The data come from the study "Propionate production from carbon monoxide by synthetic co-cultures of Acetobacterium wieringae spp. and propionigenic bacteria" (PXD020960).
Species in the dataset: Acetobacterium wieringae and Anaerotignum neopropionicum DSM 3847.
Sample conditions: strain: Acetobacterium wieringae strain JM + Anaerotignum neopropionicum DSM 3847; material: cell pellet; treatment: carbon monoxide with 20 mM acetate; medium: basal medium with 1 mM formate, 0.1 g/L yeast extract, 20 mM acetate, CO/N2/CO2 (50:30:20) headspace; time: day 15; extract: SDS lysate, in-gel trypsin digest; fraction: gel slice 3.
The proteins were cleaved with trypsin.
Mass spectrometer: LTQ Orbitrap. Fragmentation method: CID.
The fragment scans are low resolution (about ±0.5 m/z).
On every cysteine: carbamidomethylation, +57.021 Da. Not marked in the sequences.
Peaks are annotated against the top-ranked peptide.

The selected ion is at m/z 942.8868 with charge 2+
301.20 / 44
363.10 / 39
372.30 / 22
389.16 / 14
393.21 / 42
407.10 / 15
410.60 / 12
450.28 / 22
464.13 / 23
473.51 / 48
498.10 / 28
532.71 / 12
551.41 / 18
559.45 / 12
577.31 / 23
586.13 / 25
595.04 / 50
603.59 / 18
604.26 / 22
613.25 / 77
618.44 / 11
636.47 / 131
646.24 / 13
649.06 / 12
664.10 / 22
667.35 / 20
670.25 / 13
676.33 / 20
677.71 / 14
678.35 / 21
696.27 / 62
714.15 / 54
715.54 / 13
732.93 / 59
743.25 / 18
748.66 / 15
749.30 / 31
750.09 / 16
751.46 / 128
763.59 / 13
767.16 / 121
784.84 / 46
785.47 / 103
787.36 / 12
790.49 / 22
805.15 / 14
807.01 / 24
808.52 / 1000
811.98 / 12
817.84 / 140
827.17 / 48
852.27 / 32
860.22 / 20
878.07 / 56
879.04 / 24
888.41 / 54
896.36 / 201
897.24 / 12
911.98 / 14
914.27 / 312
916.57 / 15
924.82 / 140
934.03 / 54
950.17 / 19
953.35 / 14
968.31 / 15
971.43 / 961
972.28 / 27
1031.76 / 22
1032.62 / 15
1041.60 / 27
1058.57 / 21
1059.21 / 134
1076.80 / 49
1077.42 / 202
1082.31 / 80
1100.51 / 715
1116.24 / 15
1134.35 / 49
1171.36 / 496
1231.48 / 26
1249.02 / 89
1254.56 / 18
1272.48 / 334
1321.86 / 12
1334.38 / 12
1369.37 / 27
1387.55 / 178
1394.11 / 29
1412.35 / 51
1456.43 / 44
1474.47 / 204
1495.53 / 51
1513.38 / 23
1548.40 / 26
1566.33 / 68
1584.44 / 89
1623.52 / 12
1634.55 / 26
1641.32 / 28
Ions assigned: 301.20 = y3, 372.30 = y4, 636.47 = y6, 751.46 = y7, 808.52 = y8, 971.43 = y9, 1100.51 = y10, 1171.36 = y11, 1272.48 = y12, 1387.55 = y13, 1474.47 = y14, 1634.55 = y15, 817.84 = y15++, 498.10 = b4, 613.25 = b5, 714.15 = b6, 785.47 = b7, 914.27 = b8, 1077.42 = b9, 1134.35 = b10, 1412.35 = b12, 1513.38 = b13, 1584.44 = b14, 790.49 = y8-H2O, 393.21 = b3-H2O, 595.04 = b5-H2O, 696.27 = b6-H2O, 767.16 = b7-H2O, 896.36 = b8-H2O, 1059.21 = b9-H2O, 1231.48 = b11-H2O, 1495.53 = b13-H2O, 934.03 = parent-H2O++, 897.24 = b8-H2O iso1, 972.28 = y9 iso1
Leading candidate: YSCSDTAEYGDYTAGPK (99%)
Modified residues: only the fixed ones; Molecular formula: C80H113N19O32S; Calculated mass: 1883.7520 Da; Bond coverage: 13 of 16; From protein: Ketol-acid reductoisomerase (NADP(+)) (ilvC, A0A136WBH6); Position in protein: 249-265; Taxon: Anaerotignum neopropionicum; Order taken from the database: Y1-S2, G15-K17